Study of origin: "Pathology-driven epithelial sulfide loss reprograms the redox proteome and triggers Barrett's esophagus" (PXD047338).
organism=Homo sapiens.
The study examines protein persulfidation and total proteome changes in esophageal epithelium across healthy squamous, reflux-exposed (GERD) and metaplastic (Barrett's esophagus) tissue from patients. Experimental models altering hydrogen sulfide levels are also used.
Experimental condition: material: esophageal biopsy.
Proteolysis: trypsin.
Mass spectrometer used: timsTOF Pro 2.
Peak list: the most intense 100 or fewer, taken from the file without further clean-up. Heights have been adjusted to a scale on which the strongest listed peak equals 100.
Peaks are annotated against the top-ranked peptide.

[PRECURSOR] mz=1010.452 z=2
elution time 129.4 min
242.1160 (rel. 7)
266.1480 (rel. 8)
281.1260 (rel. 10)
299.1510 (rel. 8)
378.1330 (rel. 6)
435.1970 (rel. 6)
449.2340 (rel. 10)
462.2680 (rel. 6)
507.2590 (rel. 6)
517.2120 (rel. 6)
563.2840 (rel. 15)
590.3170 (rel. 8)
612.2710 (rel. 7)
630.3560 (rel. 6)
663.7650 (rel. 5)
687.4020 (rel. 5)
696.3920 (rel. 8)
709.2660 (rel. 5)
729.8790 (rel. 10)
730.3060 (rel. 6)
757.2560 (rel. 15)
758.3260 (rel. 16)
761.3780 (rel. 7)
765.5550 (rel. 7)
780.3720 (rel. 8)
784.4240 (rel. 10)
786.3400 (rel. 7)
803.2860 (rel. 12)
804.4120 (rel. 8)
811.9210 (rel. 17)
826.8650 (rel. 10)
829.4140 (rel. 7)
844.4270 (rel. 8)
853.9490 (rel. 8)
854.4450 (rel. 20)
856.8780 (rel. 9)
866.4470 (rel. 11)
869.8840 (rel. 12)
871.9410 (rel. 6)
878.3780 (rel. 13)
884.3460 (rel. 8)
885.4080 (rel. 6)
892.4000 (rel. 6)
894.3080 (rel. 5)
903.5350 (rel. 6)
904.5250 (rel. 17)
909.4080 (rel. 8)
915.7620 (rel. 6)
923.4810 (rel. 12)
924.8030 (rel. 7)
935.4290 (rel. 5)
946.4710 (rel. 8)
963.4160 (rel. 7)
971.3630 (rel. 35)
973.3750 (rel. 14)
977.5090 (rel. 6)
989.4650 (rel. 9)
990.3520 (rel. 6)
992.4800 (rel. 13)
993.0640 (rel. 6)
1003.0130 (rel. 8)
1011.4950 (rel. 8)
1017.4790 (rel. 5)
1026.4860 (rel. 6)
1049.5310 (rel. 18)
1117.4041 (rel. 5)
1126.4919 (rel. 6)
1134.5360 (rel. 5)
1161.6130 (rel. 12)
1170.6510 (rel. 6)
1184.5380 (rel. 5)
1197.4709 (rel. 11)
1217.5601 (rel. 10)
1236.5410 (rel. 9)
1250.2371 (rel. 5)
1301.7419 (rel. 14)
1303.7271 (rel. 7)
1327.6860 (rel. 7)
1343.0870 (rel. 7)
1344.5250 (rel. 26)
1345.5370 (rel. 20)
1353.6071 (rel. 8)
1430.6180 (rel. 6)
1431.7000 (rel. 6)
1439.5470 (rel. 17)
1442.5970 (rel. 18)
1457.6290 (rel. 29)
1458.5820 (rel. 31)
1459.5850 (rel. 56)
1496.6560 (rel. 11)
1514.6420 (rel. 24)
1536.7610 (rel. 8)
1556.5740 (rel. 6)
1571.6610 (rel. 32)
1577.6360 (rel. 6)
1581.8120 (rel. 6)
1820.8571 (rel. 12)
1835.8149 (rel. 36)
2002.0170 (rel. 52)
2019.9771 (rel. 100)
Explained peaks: y(5) = 563.28, y(13)-H2O^2+ = 663.77, y(15)-H3PO4^2+ = 761.38, b(7) = 804.41, b(8)-NH3 = 844.43, y(9) = 935.43, y(10) = 992.48, y(13) = 1344.53, y(13) iso1 = 1345.54, b(14) = 1457.63, y(17) = 1835.81
Proposed peptide: ALSEKFQGS(+79.97)GAATETAESR
Reliability: tentative, 45%
Other candidates: other (tentative, 55%)